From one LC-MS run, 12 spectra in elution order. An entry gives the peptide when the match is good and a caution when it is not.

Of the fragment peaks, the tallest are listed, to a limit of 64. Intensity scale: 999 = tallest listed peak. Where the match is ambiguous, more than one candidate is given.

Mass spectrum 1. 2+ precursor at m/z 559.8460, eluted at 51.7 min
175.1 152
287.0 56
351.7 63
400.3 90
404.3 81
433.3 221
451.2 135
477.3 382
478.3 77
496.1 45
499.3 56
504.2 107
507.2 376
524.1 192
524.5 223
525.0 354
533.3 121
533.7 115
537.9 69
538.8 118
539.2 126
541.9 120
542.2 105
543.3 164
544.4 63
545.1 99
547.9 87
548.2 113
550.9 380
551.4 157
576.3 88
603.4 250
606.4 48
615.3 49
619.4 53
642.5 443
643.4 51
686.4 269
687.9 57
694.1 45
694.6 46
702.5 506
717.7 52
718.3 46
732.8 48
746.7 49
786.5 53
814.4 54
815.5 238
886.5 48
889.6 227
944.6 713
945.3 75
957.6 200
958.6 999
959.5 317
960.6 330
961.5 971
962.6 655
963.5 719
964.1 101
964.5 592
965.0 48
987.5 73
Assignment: [+304.2071]-QAVVLER - fair, 80%
Identified fragments:
| m/z | ion |
|---|---|
| 175.1 | y(1)+ |
| 400.3 | y(3)-NH3+ |
| 433.3 | b(1)+ |
| 499.3 | y(4)-NH3+ |
| 504.2 | b(2)+ |
| 550.9 | p-H2O++ |
| 603.4 | b(3)+ |
| 615.3 | y(5)+ |
| 686.4 | y(6)+ |
| 702.5 | b(4)+ |
| 815.5 | b(5)+ |
| 944.6 | b(6)+ |

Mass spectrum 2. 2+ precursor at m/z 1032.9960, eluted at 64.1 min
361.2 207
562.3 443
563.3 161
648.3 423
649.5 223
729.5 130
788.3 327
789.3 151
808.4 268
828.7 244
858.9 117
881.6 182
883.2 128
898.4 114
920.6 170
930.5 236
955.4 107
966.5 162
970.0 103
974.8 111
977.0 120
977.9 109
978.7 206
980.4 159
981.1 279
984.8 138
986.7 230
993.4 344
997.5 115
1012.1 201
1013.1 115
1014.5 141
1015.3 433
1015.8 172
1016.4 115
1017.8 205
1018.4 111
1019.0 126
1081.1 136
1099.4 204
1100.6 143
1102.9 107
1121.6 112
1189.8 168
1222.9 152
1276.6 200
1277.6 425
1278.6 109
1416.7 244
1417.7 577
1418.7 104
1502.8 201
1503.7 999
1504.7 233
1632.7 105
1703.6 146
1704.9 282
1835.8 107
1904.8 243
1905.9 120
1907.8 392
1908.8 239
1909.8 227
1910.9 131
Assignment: no peptide assigned

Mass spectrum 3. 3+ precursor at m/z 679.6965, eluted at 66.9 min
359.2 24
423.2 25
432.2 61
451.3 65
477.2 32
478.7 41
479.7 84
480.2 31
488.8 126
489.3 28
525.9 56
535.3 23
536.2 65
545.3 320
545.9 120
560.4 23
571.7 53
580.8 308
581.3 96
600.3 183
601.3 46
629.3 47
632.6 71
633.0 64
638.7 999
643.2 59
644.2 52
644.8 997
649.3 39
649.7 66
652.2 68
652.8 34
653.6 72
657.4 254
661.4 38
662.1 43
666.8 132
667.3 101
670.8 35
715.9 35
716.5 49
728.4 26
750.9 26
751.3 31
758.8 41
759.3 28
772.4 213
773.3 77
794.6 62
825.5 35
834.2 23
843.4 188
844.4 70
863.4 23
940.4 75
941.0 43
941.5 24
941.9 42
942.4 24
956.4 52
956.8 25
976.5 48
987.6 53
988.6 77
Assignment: no confident match

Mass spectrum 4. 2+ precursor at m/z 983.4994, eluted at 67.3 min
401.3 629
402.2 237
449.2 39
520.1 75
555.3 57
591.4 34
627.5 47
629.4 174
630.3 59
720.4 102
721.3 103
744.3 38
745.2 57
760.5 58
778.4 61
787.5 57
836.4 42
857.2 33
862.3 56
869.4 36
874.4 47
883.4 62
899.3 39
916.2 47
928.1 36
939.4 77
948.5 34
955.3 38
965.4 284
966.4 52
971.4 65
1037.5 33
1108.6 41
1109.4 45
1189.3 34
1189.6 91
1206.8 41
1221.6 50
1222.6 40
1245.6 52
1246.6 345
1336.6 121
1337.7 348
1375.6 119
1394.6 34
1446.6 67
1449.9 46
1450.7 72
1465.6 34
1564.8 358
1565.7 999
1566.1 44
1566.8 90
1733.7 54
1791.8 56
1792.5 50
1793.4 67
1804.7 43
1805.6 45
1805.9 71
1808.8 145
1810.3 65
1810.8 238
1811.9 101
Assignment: not identified

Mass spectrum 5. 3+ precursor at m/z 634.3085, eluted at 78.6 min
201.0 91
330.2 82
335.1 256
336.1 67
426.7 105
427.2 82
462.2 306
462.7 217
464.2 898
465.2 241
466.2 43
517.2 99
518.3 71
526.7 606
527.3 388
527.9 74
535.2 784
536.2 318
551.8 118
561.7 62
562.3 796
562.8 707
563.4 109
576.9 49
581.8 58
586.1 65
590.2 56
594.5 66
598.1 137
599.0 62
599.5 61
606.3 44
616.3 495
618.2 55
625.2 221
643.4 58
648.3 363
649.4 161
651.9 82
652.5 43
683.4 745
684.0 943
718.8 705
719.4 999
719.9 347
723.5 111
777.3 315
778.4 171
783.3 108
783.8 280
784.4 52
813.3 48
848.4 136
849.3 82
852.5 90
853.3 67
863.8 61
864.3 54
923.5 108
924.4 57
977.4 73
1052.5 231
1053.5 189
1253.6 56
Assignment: not identified

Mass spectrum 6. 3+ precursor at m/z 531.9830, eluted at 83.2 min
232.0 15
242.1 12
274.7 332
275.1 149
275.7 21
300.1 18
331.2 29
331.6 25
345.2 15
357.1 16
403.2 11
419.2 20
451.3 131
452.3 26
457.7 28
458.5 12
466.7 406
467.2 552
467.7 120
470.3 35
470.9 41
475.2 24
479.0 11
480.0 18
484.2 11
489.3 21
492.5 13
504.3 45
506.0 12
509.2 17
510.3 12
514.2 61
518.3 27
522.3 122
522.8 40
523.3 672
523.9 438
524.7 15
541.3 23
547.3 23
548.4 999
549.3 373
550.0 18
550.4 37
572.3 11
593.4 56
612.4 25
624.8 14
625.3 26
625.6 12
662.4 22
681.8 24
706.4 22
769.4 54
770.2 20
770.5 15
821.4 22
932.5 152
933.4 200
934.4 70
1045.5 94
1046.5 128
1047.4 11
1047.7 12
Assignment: none found

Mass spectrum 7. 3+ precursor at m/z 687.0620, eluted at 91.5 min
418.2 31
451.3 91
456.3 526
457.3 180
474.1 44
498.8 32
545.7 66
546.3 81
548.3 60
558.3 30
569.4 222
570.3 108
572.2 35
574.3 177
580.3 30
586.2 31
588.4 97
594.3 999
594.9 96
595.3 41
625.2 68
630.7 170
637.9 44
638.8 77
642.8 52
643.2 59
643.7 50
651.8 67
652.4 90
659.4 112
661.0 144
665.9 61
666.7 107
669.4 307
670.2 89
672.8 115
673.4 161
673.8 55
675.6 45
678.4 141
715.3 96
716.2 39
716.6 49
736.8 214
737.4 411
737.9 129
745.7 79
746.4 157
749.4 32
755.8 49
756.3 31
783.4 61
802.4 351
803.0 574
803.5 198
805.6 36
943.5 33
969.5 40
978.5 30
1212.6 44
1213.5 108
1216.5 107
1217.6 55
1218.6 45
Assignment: no confident match

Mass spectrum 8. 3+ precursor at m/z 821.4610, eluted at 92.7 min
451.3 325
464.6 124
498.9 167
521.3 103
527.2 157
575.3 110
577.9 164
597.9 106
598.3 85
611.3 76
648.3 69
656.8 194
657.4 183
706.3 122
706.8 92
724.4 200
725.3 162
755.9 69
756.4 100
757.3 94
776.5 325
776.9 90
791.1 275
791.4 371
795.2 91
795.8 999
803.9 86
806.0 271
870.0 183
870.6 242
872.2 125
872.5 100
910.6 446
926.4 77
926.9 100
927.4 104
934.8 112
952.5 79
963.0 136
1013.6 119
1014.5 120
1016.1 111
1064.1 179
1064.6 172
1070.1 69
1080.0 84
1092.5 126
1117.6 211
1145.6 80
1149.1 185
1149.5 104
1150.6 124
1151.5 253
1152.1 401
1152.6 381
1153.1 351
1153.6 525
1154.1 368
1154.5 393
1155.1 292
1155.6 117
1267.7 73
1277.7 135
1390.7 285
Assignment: [+304.2071]-QAFNK[+304.2071]DVVIDLIC[+57.0215]YR - tentative, 40%
Identified fragments:
| m/z | ion |
|---|---|
| 611.3 | y(4)+ |
| 656.8 | b(6)++ |
| 706.8 | b(7)++ |
| 724.4 | y(5)+ |
| 756.4 | b(8)++ |
| 870.0 | b(10)++ |
| 926.9 | b(11)++ |
| 952.5 | y(7)+ |
| 1150.6 | y(9)+ |

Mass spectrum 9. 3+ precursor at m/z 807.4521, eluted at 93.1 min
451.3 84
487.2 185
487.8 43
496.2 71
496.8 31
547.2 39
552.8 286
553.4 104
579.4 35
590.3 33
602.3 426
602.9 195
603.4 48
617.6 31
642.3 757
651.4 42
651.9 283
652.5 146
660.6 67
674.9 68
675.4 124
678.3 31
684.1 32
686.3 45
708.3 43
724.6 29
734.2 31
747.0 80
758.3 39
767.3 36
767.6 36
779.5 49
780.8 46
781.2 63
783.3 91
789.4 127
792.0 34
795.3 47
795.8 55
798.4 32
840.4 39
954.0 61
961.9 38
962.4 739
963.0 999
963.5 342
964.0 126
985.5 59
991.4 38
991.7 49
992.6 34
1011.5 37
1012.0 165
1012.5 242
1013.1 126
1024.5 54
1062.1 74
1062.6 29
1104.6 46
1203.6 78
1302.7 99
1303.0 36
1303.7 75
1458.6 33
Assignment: unassigned

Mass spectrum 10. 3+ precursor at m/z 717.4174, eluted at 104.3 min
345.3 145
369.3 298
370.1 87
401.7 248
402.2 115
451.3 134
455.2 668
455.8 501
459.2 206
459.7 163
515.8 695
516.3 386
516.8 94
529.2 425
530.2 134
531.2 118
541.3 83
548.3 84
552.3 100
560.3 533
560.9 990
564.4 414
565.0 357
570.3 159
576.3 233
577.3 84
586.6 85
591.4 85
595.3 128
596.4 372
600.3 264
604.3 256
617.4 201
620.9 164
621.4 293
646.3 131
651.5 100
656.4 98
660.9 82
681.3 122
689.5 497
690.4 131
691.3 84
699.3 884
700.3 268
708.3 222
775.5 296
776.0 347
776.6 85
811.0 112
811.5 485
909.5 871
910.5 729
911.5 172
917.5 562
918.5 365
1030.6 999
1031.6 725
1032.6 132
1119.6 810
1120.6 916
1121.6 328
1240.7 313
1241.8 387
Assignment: [+304.2071]-EAALLDLPLPLVAC[+57.0215]PPR at M+1 - good, 90%
Explained intensity: 50%
Backbone bonds with an ion: 10 of 16
Identified fragments:
| m/z | ion |
|---|---|
| 369.3 | y(3)+ |
| 370.1 | y(3)+ isotope |
| 455.2 | y(8)++ |
| 529.2 | y(4)+ |
| 530.2 | y(4)+ isotope |
| 548.3 | a(3)+ |
| 560.3 | y(10)++ |
| 564.4 | b(8)++ |
| 576.3 | b(3)+ |
| 577.3 | b(3)+ isotope |
| 600.3 | y(5)+ |
| 621.4 | b(9)++ |
| 689.5 | b(4)+ |
| 690.4 | b(4)+ isotope |
| 699.3 | y(6)+ |
| 700.3 | y(6)+ isotope |
| 775.5 | b(12)++ |
| 811.0 | b(13)++ |
| 909.5 | y(8)+ |
| 917.5 | b(6)+ |
| 918.5 | b(6)+ isotope |
| 1030.6 | b(7)+ |
| 1031.6 | b(7)+ isotope |
| 1119.6 | y(10)+ |
| 1240.7 | b(9)+ |

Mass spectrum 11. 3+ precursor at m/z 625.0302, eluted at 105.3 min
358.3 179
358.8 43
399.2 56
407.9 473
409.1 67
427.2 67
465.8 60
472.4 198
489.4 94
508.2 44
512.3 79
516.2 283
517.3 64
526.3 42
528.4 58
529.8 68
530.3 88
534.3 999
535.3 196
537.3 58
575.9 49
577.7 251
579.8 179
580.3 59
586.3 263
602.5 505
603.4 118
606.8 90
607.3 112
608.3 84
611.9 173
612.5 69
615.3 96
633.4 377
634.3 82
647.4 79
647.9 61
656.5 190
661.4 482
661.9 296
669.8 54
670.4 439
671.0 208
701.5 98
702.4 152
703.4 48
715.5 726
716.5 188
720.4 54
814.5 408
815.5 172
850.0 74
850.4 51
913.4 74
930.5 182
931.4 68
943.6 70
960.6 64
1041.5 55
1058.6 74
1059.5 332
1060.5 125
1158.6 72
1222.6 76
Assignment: [+304.2071]-ARLAVNEAVGGERAR - speculative, 35% or [+304.2071]-QLVADVQQAVNRAR at M+1 - speculative, 30%
Identified fragments (top candidate):
| m/z | ion |
|---|---|
| 358.8 | b(4)++ |
| 407.9 | y(8)++ or b(5)++ |
| 579.8 | y(11)++ |
| 615.3 | y(12)++ or b(9)++ |
| 814.5 | b(13)++ |
| 850.0 | b(14)++ |

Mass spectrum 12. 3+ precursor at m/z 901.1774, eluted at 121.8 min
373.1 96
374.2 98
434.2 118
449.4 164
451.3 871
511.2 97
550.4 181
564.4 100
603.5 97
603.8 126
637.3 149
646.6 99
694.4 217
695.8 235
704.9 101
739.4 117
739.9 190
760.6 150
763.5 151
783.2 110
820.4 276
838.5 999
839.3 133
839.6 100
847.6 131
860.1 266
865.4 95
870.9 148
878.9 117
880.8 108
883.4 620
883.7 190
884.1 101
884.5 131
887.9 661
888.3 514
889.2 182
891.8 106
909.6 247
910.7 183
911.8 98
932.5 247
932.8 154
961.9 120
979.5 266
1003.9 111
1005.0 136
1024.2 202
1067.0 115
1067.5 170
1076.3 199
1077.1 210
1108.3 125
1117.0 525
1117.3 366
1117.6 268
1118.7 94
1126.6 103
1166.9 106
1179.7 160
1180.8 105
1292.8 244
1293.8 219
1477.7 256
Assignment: unidentified

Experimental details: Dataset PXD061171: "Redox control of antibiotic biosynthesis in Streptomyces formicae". The biological material was derived from Streptomyces formicae. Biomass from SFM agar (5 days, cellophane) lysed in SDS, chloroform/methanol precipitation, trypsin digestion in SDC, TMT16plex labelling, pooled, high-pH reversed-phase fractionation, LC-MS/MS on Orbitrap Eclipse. Sample conditions: material: whole-cell biomass; medium: SFM agar; time: 5 days growth. Digestion protease: trypsin. The fragmentation method was CID, and the measurements were made on Orbitrap Eclipse. Expect fragment mass errors of up to 0.5 m/z.